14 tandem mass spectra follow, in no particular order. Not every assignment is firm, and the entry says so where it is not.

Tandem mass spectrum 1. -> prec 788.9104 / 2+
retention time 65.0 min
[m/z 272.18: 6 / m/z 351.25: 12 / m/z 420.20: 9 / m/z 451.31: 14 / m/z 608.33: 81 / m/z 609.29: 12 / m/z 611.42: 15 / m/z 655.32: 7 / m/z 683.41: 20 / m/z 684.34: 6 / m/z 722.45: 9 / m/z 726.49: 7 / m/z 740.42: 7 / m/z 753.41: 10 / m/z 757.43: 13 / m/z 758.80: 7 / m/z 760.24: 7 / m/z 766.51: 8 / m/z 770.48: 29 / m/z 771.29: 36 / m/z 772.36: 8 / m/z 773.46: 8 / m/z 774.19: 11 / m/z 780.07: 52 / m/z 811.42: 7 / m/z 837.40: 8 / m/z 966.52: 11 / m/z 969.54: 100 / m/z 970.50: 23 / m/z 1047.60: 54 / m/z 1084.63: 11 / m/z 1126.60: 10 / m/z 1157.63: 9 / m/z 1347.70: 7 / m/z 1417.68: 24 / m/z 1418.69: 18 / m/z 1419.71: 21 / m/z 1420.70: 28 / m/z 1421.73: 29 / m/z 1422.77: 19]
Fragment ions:
mz,ion
451.31,y1+ +K[TMTpro]
611.42,y2+ +C[Carbamidomethyl]
740.42,y3+ +E
811.42,y4+ +A
969.54,y6+ +GT
1084.63,y7+ +N[Deamidated]
608.33,b3+ +[TMTpro]-STN[Deamidated]
766.51,b5+ +GT
837.40,b6+ +A
966.52,b7+ +E
1126.60,b8+ +C[Carbamidomethyl]
722.45,y3-H2O+
780.07,prec-H2O++
609.29,b3+ isotope
970.50,y6+ isotope
ID: [TMTpro]-STN[Deamidated]GTAEC[Carbamidomethyl]K[TMTpro] - 99%

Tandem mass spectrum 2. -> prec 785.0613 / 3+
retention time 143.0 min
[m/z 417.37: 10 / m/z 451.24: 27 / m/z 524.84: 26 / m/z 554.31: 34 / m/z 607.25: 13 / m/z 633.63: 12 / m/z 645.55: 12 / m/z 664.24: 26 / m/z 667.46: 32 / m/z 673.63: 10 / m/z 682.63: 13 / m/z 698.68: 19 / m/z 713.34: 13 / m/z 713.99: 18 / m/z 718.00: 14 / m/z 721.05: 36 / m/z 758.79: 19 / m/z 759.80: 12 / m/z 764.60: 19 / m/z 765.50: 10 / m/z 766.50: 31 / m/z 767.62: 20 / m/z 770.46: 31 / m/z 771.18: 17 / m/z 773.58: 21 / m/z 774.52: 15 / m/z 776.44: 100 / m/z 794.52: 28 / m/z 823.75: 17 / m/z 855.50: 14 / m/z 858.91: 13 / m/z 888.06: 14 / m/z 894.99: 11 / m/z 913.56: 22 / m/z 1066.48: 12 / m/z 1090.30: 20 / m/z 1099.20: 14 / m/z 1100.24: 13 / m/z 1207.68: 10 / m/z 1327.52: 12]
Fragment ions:
mz,ion
417.37,y3+ +QNR
554.31,y4+ +H
667.46,y5+ +I
766.50,y6+ +V
913.56,y7+ +F
1066.48,b6+
1327.52,b8+ +FN
664.24,b8++
721.05,b9++ +L
794.52,b10++ +F
1090.30,b15++
776.44,b4-NH3+
767.62,y6+ isotope
ID: [TMTpro]-EDEN[Deamidated]SWFNLFVIHQNR - 80%

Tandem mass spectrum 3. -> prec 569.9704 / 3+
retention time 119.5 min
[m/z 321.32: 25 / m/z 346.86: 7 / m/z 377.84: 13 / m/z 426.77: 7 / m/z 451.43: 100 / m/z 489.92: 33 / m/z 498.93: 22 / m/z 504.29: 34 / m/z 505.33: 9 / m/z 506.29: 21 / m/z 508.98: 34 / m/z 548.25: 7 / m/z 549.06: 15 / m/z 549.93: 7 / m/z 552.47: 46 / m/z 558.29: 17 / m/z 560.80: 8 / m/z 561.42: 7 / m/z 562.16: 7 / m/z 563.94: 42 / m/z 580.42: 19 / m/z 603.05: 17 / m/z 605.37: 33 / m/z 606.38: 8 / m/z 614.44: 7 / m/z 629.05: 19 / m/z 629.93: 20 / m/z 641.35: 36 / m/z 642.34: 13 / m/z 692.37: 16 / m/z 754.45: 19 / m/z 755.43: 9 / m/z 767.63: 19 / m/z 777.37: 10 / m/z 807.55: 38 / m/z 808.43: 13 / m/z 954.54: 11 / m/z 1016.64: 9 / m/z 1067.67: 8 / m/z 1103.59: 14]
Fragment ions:
mz,ion
504.29,y4+
641.35,y5+ +H
321.32,y5++
754.45,y6+ +L
377.84,y6++
451.43,y7++ +F
1016.64,y8+ +N[Deamidated]
508.98,y8++
1103.59,y9+ +S
552.47,y9++
506.29,b2+ +[TMTpro]-NS
605.37,b3+ +V
692.37,b4+ +S
346.86,b4++
807.55,b5+ +N[Deamidated]
954.54,b6+ +F
1067.67,b7+ +L
603.05,b8++ +H
767.63,b11++ +SLE
563.94,prec-H2O+++
505.33,y4+ isotope
606.38,b3+ isotope
642.34,y5+ isotope
755.43,y6+ isotope
808.43,b5+ isotope
ID: [TMTpro]-NSVSN[Deamidated]FLHSLER - 99%

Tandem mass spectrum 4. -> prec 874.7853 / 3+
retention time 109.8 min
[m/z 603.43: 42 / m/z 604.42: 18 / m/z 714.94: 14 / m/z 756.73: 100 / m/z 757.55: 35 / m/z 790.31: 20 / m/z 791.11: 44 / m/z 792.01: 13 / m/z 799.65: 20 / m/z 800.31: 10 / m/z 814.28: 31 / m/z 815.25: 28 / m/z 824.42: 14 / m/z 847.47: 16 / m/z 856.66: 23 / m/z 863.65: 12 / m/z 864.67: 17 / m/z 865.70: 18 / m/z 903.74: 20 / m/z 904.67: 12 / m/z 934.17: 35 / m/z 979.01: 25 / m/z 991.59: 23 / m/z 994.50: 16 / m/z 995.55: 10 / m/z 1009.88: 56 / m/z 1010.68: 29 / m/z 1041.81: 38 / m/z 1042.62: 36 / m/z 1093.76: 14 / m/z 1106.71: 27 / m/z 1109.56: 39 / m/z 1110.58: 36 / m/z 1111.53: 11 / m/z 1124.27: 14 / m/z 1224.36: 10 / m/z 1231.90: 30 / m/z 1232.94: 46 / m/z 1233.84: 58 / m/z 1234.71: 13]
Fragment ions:
mz,ion
603.43,y5+
1041.81,y9+
756.73,y13++
814.28,y14++ +D
1093.76,y19++
994.50,b6+
1109.56,b7+ +D
791.11,b11++
847.47,b12++ +I
1009.88,b15++ +IPD
1124.27,b17++ +VE
1224.36,b19++ +IS
604.42,y5+ isotope
995.55,b6+ isotope
ID: [TMTpro]-MVQSEDDARQ[Deamidated]DIIPDVEISR at M+1 - 45%; [TMTpro]-MVQ[Deamidated]SEDDARQDIIPDVEISR at M+1 - 20%; [TMTpro]-MVQSEDDARQDIIPDVEISR at M+2 - 5%
Deamidation and a 13C precursor both add about 1 Da.

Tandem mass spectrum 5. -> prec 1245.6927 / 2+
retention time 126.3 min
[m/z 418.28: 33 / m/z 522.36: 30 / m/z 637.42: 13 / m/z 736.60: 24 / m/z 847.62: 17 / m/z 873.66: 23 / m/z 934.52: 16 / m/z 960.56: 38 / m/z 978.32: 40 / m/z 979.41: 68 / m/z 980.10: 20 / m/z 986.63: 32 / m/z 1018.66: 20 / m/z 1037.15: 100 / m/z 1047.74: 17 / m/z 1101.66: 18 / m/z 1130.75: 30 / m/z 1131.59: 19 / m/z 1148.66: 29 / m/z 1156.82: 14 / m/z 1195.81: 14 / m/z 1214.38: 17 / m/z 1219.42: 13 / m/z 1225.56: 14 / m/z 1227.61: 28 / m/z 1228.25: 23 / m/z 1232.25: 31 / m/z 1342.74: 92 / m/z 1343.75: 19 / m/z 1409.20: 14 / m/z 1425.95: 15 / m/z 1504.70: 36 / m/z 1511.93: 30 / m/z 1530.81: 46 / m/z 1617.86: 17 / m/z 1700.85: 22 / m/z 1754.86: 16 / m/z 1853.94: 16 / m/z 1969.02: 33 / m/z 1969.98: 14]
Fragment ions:
mz,ion
522.36,y2+ +AK[TMTpro]
637.42,y3+ +N[Deamidated]
736.60,y4+ +V
873.66,y5+ +H
986.63,y6+ +L
1101.66,y7+ +D
1342.74,y10+ +PGS
1530.81,y12+ +ST
1700.85,y14+ +GI
1037.15,y17++ +PQF
418.28,b1+ +[TMTpro]-L
847.62,b5+
960.56,b6+ +I
1047.74,b7+ +S
1148.66,b8+ +T
1504.70,b12+
1617.86,b13+ +L
1754.86,b14+ +H
1853.94,b15+ +V
1969.02,b16+ +N[Deamidated]
1130.75,b8-H2O+
1227.61,b9-H2O+ or y9-H2O+
1343.75,y10+ isotope
1969.98,b16+ isotope
ID: [TMTpro]-LPQFGISTPGSDLHVN[Deamidated]AK[TMTpro] - 99%

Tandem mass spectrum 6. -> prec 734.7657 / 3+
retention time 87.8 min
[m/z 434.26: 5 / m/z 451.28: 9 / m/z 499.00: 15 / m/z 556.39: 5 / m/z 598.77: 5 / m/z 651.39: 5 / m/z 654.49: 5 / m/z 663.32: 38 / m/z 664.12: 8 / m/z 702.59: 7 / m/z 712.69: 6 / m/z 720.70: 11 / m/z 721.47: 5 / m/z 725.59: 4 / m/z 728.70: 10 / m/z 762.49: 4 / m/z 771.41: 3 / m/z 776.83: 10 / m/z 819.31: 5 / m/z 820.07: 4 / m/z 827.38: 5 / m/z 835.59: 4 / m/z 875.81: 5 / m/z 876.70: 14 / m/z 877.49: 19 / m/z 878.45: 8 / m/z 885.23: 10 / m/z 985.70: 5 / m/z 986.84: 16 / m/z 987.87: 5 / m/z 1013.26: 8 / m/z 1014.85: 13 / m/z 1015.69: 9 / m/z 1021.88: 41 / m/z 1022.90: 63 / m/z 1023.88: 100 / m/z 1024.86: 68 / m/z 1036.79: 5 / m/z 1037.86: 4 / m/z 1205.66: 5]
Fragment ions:
mz,ion
451.28,y1+ +K[TMTpro]
651.39,y3+ +AE
598.77,y5++ +LK[TMTpro]
663.32,y6++ +E
720.70,y7++ +N[Deamidated]
771.41,y8++ +T
835.59,y9++ +Q
885.23,y10++ +V
762.49,b4+
877.49,b5+ +N[Deamidated]
776.83,b8++ +ELK[TMTpro]
876.70,b10++ +AE
654.49,y6-H2O++
728.70,prec-H2O+++
878.45,b5+ isotope
ID: [TMTpro]-EVQTN[Deamidated]ELK[TMTpro]AEK[TMTpro] - 99%

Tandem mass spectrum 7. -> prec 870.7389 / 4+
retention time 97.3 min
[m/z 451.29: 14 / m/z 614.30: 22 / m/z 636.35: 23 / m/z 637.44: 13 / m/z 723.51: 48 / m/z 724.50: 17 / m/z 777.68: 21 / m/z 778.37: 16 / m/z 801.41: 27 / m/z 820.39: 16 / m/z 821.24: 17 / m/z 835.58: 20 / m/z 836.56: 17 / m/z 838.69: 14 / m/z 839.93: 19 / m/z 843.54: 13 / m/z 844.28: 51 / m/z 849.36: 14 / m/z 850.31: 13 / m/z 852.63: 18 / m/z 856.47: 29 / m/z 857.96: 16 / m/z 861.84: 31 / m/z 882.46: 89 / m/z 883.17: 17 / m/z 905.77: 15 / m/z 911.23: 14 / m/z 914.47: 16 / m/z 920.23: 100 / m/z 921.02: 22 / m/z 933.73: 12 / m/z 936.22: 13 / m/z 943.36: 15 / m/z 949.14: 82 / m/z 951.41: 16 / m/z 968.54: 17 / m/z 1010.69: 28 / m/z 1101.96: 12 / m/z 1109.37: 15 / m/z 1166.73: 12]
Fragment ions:
mz,ion
451.29,y1+ +K[TMTpro]
636.35,y3+ +GQ
723.51,y4+ +S
951.41,y6+ +DI
821.24,y13++
1101.96,b12++
777.68,b13+++ +Q
801.41,b14+++ +A
844.28,b15+++ +Q
882.46,b16+++ +D
920.23,b17+++ +I
949.14,b9++ or b18+++
724.50,y4+ isotope
ID: [TMTpro]-K[TMTpro]SEK[TMTpro]PLEN[Deamidated]GTGFQAQDISGQK[TMTpro] - 85%

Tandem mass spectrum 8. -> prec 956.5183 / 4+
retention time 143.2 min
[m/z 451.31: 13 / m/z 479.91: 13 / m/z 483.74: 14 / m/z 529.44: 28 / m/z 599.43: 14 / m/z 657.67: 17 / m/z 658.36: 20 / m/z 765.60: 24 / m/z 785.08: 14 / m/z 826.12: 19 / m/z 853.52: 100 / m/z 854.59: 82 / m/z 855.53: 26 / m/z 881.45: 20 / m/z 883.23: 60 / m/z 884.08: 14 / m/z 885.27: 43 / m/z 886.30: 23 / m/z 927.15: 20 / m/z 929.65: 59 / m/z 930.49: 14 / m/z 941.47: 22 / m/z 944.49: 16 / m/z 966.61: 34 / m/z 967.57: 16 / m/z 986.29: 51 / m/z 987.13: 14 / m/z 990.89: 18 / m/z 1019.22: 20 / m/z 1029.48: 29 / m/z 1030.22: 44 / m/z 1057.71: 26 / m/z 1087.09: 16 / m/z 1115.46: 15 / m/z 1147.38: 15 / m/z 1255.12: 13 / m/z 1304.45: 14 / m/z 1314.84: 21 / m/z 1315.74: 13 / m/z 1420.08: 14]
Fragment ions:
mz,ion
853.52,y8+
966.61,y9+ +L
483.74,y9++
883.23,y18++
927.15,y19++ +S
1019.22,y21++ +AL
1255.12,y26++
1057.71,b8+
1314.84,b11+ +SAV
929.65,b17++
986.29,b18++ +L
1087.09,b21++ +SGG
967.57,y9+ isotope
1315.74,b11+ isotope
ID: [TMTpro]-AQAALQAVSAVQSGSLALSGGPSN[Deamidated]EGTVLPGQSPVLR - 35%; [TMTpro]-AQAALQAVSAVQSGSLALSGGPSNEGTVLPGQSPVLR at M+1 - 20%; [TMTpro]-AQAALQAVSAVQ[Deamidated]SGSLALSGGPSNEGTVLPGQSPVLR - 5%

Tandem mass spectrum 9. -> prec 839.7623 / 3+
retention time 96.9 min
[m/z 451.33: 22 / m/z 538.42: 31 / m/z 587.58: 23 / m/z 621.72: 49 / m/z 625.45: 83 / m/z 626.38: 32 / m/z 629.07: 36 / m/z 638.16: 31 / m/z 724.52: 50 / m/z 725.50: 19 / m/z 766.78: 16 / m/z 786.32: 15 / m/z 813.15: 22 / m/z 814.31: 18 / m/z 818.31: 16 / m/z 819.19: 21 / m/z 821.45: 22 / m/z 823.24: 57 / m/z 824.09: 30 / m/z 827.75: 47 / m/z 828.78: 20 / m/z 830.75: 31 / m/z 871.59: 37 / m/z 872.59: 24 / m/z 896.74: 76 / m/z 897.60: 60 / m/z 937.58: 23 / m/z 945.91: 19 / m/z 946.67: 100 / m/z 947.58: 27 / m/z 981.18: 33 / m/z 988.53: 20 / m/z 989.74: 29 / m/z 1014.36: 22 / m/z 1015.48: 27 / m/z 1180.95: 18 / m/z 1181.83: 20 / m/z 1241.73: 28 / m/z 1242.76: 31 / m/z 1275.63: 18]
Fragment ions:
mz,ion
451.33,y1+ +K[TMTpro]
538.42,y2+ +S
625.45,y3+ +S
724.52,y4+ +V
871.59,y5+ +F
1241.73,y8+ +PC[Carbamidomethyl]L
621.72,y8++
988.53,b5+
1275.63,b8+ +GQ[Deamidated]T
638.16,b8++
766.78,b10++ +PC[Carbamidomethyl]
823.24,b11++ +L
896.74,b12++ +F
946.67,b13++ +V
937.58,b13-H2O++
981.18,b14-H2O++
626.38,y3+ isotope
725.50,y4+ isotope
872.59,y5+ isotope
ID: [TMTpro]-HHYMDGQ[Deamidated]TPC[Carbamidomethyl]LFVSSK[TMTpro] at M+1 - 75%; [TMTpro]-HHYMDGQTPC[Carbamidomethyl]LFVSSK[TMTpro] at M+2 - 15%
Deamidation and a 13C precursor both add about 1 Da.

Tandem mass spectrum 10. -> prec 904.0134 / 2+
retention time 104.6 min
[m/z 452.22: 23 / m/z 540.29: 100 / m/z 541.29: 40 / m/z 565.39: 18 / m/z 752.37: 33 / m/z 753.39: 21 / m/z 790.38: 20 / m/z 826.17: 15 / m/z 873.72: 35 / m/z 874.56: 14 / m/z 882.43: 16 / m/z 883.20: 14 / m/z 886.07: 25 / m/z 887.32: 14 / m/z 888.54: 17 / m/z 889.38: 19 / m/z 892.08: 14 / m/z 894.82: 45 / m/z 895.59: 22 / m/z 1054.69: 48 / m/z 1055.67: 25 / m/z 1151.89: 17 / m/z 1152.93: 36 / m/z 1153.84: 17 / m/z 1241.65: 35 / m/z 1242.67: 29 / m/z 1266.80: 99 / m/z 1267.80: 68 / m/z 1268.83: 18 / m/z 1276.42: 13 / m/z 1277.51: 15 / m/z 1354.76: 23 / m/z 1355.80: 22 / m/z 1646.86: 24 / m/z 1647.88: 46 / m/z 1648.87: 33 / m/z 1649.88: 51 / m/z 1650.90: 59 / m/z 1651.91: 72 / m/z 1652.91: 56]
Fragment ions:
mz,ion
540.29,y4+
752.37,y6+ +PD
1241.65,y8+ +GK[TMTpro]
1354.76,y9+ +I
452.22,b1+ +[TMTpro]-F
565.39,b2+ +I
1054.69,b4+ +GK[TMTpro]
1151.89,b5+ +P
1266.80,b6+ +D
894.82,prec-H2O++
541.29,y4+ isotope
753.39,y6+ isotope
1055.67,b4+ isotope
1242.67,y8+ isotope
1267.80,b6+ isotope
1355.80,y9+ isotope
ID: [TMTpro]-FIGK[TMTpro]PDMAYR at M+1 - 99%

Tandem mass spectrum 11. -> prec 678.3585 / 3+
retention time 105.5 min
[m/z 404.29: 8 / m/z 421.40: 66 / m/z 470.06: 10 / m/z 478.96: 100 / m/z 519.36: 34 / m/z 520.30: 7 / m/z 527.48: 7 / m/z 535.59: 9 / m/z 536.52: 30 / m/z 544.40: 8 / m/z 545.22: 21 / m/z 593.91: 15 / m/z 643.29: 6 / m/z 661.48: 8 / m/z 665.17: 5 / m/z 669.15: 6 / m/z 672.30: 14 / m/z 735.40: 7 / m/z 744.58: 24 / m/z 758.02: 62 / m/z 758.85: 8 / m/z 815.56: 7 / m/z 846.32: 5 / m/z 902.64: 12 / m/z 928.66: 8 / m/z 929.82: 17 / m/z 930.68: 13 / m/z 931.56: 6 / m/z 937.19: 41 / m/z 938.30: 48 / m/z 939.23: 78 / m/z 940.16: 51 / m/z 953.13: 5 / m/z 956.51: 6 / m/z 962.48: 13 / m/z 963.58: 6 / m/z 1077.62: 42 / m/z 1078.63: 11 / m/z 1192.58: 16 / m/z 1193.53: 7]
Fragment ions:
mz,ion
421.40,y4++
956.51,y5+ +D
478.96,y5++
536.52,y6++ +N[Deamidated]
665.17,y8++ +QE
758.02,y9++ +W
544.40,y10+++ +D
404.29,b1+ +[TMTpro]-V
519.36,b2+ +D
962.48,b5+ +WQE
1077.62,b6+ +N[Deamidated]
1192.58,b7+ +D
929.82,b10++ +FSK[TMTpro]
470.06,y5-H2O++
527.48,y6-H2O++
661.48,b8-H2O++
520.30,b2+ isotope
963.58,b5+ isotope
1078.63,b6+ isotope
1193.53,b7+ isotope
ID: [TMTpro]-VDWQEN[Deamidated]DFSK[TMTpro]R - 98%

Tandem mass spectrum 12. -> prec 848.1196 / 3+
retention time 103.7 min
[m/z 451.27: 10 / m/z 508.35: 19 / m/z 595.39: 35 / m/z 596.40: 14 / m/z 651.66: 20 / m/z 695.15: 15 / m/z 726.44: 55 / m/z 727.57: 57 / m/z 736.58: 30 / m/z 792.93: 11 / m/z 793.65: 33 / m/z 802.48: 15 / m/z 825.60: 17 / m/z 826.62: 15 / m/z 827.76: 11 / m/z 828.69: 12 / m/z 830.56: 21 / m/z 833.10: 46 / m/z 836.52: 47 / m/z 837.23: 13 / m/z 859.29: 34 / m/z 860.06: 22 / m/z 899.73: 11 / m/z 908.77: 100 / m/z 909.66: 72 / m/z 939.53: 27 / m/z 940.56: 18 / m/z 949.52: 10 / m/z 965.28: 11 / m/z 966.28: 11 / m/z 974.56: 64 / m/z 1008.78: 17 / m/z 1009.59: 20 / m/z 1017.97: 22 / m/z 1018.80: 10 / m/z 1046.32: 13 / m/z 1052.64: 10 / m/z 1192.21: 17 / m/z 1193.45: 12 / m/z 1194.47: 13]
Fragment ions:
mz,ion
451.27,y1+ +K[TMTpro]
508.35,y2+ +G
595.39,y3+ +S
726.44,y4+ +M
825.60,y5+ +V
939.53,y6+ +N
1052.64,y7+ +L
949.52,b6+
859.29,b13++
908.77,b14++ +V
974.56,b15++ +M
1017.97,b16++ +S
793.65,b12-H2O++
802.48,b12++ or b5-H2O+
596.40,y3+ isotope
940.56,y6+ isotope
ID: [TMTpro]-ISVTN[Deamidated]EHSESTLNVMSGK[TMTpro] - 85%

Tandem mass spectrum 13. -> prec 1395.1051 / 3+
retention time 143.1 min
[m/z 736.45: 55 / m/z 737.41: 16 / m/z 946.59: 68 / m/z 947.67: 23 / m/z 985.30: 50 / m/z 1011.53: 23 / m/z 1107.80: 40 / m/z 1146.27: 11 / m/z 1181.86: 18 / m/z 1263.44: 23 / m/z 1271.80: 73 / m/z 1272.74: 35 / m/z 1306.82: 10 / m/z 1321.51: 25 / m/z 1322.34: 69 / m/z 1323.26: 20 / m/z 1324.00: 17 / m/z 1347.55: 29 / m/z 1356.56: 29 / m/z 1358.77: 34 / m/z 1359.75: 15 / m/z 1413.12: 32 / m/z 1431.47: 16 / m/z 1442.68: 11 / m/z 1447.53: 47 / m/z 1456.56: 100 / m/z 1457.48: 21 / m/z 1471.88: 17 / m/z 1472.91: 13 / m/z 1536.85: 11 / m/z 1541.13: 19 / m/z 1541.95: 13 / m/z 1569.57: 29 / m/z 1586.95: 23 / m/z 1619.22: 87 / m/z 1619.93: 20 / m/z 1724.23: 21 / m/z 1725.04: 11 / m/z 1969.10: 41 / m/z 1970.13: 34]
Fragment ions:
mz,ion
736.45,y4+
946.59,y6+ +PL
1271.80,y9+ +PEV
1358.77,y10+ +S
1471.88,y11+ +L
1107.80,y18++
1324.00,y19++ +K[TMTpro]
1011.53,b6+
1536.85,b11+
1969.10,b12+ +K[TMTpro]
985.30,b12++
1146.27,b15++ +PPQ
1181.86,b16++ +A
1263.44,b17++ +Y
1306.82,b18++ +S
1356.56,b19++ +V
1413.12,b20++ +L
1456.56,b21++ +S
1569.57,b23++ +PE
1619.22,b24++ +V
1724.23,b26++ +PL
1447.53,b21-H2O++
737.41,y4+ isotope
947.67,y6+ isotope
1272.74,y9+ isotope
1359.75,y10+ isotope
1472.91,y11+ isotope
1970.13,b12+ isotope
ID: [TMTpro]-TGQFC[Carbamidomethyl]LPVSLEK[TMTpro]PPQAYSVLSPEVPLPGMK[TMTpro] at M+1 - 40%; [TMTpro]-TGQFC[Carbamidomethyl]LPVSLEK[TMTpro]PPQ[Deamidated]AYSVLSPEVPLPGMK[TMTpro] - 35%
Deamidation and a 13C precursor both add about 1 Da.

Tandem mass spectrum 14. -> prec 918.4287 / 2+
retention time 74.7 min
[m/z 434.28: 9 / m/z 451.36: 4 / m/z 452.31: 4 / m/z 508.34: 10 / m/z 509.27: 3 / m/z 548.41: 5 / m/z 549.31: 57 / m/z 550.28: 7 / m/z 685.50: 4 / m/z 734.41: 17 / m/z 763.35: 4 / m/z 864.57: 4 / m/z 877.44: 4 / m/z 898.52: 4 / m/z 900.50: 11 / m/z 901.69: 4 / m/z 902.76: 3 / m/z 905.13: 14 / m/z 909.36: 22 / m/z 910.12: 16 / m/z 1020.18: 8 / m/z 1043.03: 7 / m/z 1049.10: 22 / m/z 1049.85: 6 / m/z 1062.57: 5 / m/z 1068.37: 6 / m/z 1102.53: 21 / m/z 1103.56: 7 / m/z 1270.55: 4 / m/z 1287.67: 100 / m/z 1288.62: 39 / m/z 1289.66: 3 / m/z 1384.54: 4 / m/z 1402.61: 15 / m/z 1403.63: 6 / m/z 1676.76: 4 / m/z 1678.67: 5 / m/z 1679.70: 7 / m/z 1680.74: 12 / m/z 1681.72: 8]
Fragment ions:
mz,ion
763.35,y6+
877.44,y7+ +N
1102.53,y9+ +PQ
1287.67,y11+ +GQ
1402.61,y12+ +N[Deamidated]
434.28,b1+ +[TMTpro]-E
549.31,b2+ +N[Deamidated]
734.41,b4+ +GQ
1270.55,y11-NH3+
1384.54,y12-H2O+
909.36,prec-H2O++
550.28,b2+ isotope
1103.56,y9+ isotope
1288.62,y11+ isotope
1403.63,y12+ isotope
ID: [TMTpro]-EN[Deamidated]GQPQNC[Carbamidomethyl]GGQWR - 75%

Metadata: The analysed material came from Homo sapiens. Sample details: strain: HEK293A; material: cells; extract: streptavidin pulldown of biotinylated proteins; multiplexed conditions: Galphaq(Q209L)-TurboID, Galphaq(wild type)-TurboID, TurboID-CaaX control. Digest: trypsin. Setup: Orbitrap Fusion, CID. Fragment tolerance: 0.5 m/z.